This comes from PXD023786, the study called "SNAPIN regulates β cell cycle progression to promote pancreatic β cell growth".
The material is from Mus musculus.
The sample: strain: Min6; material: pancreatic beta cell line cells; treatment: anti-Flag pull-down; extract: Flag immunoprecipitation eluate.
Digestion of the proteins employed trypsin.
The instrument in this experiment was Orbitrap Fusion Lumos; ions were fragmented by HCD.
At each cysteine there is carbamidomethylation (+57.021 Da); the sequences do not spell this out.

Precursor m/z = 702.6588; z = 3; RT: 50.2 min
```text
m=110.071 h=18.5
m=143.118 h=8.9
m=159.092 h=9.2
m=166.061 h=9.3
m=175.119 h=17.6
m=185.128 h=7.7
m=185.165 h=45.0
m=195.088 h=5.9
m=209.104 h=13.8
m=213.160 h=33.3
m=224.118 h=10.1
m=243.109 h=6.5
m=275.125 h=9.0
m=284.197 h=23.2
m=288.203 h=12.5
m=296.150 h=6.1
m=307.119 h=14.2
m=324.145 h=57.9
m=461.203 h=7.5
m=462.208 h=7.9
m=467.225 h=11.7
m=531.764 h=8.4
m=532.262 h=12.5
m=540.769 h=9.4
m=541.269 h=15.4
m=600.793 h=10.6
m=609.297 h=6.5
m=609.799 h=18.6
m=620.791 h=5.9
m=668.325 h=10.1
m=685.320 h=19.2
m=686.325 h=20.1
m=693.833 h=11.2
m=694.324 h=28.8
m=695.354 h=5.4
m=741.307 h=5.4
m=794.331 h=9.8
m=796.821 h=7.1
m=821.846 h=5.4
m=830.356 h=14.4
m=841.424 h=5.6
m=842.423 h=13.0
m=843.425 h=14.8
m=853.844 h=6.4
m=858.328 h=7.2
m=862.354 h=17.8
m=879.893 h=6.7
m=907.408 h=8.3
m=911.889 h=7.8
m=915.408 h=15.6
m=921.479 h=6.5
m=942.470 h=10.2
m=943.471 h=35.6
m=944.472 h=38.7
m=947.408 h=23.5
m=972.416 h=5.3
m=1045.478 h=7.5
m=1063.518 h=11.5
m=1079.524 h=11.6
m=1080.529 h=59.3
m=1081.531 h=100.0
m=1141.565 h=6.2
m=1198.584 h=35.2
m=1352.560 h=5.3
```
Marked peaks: y(1) = 175.119 | y(3) = 467.225 | y(6) = 858.328 | y(10) = 1352.560 | y(11)++ = 741.307 | y(13)++ = 862.354 | y(14)++ = 911.889 | y(15)++ = 947.408 | b(2) = 213.160 | b(3) = 284.197 | y(6)-CH4SO = 794.331 | y(12)-NH3++ = 796.821 | y(13)-CH4SO++ = 830.356 | y(13)-NH3++ = 853.844 | y(15)-CH4SO++ = 915.408 | a(2) = 185.165 | imm H = 110.071
Peptide call: VLAVNQEN[Deamidated]EHLM[Oxidation]EDYER (favoured, 75%); another sequence or form (outside chance, 25%)